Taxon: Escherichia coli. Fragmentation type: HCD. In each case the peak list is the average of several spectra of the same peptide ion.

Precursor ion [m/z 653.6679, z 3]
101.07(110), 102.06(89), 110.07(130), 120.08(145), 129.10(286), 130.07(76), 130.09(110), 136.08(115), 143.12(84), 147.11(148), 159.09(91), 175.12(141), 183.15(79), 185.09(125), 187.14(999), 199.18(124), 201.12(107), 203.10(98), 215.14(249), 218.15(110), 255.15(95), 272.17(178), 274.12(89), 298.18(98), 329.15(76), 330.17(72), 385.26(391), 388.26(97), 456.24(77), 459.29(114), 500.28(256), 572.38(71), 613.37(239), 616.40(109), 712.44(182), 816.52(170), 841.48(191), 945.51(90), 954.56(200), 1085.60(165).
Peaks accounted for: {"y1 +R": 175.12, "y2 +P": 272.17, "y3 +I": 385.26, "y4 +D": 500.28, "y5 +L": 613.37, "y6 +V": 712.44, "y7 +E": 841.48, "y8 +L": 954.56, "y9 +M": 1085.60, "b2 +TL": 215.14, "b3 +D": 330.17, "y2-NH3": 255.15, "a2": 187.14, "E immonium": 102.06, "W immonium": 159.09}
ID: TLDWDDKMLEVLDIPR
Confidence: almost certain, 99%
Share of listed intensity explained: 55%
Backbone bonds with an ion: 11 of 15
Organism: Escherichia coli